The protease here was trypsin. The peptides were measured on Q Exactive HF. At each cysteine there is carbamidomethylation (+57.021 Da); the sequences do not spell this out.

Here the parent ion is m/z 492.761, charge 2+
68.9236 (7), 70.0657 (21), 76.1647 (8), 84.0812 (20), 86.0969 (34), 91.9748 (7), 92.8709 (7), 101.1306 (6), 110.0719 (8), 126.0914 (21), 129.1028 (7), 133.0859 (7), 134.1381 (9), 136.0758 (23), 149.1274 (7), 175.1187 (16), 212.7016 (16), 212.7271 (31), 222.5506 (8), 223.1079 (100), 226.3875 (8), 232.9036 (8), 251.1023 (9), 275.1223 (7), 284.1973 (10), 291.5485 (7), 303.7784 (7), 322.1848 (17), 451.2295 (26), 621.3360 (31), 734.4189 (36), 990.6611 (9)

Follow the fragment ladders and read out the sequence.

With a charge of 2+, the precursor at m/z 492.761 amounts to 983.507 Da as a neutral molecule.

y ions read from the C-terminal end; the starting point is water plus a proton (19.018):
y1 175.1187: +156.1009 = R
y2 322.1848: +147.0661 = F
y3 451.2295: +129.0447 = E
y 621.3360: +170.1065 = a gap that fits A + V, or G + L/I (order open)
y 734.4189: +113.0829 = L/I
MH+ exceeds the last y ion by 250.10, corresponding to a gap that fits S + Y (order open)

Together the steps give <gap 250.10>L<gap 170.1065>EFR, with each open stretch written as its mass. Mass does not tell L from I, so L stands for either.

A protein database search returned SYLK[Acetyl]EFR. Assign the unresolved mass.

- SY: calculated 250.095, observed 250.10
- K[Acetyl]: calculated 170.106, observed 170.1065
Peptide mass: 983.508 Da (calculated).

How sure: confident
Assignments: 175.1187 y1, 322.1848 y2, 451.2295 y3, 621.3360 y4, 734.4189 y5, 251.1023 b2, 223.1079 a2, 284.1973 int LK[Acetyl], 86.0969 imm(L/I), 126.0914 imm(K(ac)-NH3), 136.0758 imm(Y)